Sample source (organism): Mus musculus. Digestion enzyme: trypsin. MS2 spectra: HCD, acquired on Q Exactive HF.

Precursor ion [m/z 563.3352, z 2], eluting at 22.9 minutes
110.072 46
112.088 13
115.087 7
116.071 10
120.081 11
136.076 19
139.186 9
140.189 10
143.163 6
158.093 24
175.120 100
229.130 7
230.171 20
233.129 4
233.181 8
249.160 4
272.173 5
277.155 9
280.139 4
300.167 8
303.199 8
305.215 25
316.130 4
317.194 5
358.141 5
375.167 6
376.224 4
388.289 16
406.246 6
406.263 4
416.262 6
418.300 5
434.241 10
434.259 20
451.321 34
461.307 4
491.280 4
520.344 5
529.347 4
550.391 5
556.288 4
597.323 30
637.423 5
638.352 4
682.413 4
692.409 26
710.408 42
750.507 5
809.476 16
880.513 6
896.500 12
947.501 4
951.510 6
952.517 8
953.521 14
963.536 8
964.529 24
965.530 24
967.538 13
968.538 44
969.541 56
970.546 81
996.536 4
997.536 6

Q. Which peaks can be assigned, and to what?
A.
112.088 → immonium R-NH3
136.076 → immonium Y
158.093 → y1-NH3
175.120 → y1
229.130 → y2-NH3
300.167 → y3-NH3
305.215 → tag ion
317.194 → y3
376.224 → internal YLV
406.263 → a1
416.262 → y4
434.259 → b1
529.347 → y5
597.323 → b2
682.413 → a3
692.409 → y6
710.408 → b3
809.476 → b4
880.513 → b5

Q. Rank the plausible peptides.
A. (+304.21)-EYLVAAR (0.99)

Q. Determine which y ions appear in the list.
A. y1, y3, y4, y5 and y6.

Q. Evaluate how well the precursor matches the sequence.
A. theoretical_mz=563.3330; error=+3.9 ppm.